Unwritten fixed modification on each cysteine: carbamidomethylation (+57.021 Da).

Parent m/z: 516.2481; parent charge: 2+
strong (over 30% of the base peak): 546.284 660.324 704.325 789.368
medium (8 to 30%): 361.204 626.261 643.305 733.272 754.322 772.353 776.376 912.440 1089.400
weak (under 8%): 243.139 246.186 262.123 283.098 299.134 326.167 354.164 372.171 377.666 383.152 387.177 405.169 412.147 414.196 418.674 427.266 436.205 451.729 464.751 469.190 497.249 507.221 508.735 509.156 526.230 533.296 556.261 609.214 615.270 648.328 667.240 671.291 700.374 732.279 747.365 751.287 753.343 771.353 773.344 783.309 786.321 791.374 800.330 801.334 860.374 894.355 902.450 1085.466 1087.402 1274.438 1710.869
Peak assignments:
mz,ion
354.164,b3-H2O
361.204,y3
372.171,b3
414.196,int(LENG)
451.729,y8^2
469.190,b4-NH3
546.284,y5
643.305,y6-NH3
660.324,y6
671.291,b6
771.353,y7-H2O
786.321,b7
789.368,y7
902.450,y8
Top candidate: ELENGQDVK
Estimated probability: 0.99
Alternatives: nothing close
Mods: none; Matched intensity: 51%; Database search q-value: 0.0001; From protein: Cytochrome b-c1 complex subunit 2, mitochondrial (PDIGIT_LOCUS4020, A0A9W4U9T1); Observed mass: 1030.482 Da; Stretches of unproven order: G5-Q6, V8-K9

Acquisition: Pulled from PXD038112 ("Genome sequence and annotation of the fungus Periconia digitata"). Source organism: Periconia digitata. Recorded for this sample: strain: Y3 (CNCM I-4278); material: mycelium. Digestion was done with trypsin. Note that the instrument was timsTOF Pro.